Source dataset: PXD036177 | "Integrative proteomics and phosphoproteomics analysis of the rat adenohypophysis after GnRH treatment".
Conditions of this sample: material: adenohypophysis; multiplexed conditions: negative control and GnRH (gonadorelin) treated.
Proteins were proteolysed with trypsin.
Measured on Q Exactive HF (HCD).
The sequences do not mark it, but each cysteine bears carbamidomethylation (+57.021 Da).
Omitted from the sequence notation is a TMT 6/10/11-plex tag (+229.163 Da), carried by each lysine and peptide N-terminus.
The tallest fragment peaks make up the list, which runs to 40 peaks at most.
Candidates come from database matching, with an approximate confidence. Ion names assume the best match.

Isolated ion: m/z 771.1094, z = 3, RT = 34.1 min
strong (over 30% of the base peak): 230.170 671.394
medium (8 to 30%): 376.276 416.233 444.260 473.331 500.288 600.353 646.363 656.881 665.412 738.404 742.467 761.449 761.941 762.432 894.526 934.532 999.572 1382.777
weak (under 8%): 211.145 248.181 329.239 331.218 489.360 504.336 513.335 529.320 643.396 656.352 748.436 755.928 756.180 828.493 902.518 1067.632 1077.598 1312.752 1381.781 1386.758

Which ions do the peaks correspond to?
mz,ion
230.170,whole tag
329.239,b_1
376.276,y_1
489.360,y_2
500.288,y_7^2
656.352,b_4
656.881,b_8^2
828.493,y_11^2
902.518,y_6
934.532,y_13^2
999.572,y_7
1312.752,b_8

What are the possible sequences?
VDPDKGELPPNSDIK (confidence 99%)

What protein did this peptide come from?
E3 SUMO-protein ligase RanBP2 (Ranbp2, A0A8I5YC36), residues 2448 to 2462.

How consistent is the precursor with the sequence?
From the calculated m/z, 771.1086, an error of +1.0 ppm follows.

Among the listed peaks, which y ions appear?
y1, y2, y6, y7, y11 and y13.

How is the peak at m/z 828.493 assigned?
m/z 828.493, ion y_11^2, the last 11 residues (KGELPPNSDIK), charge 2+.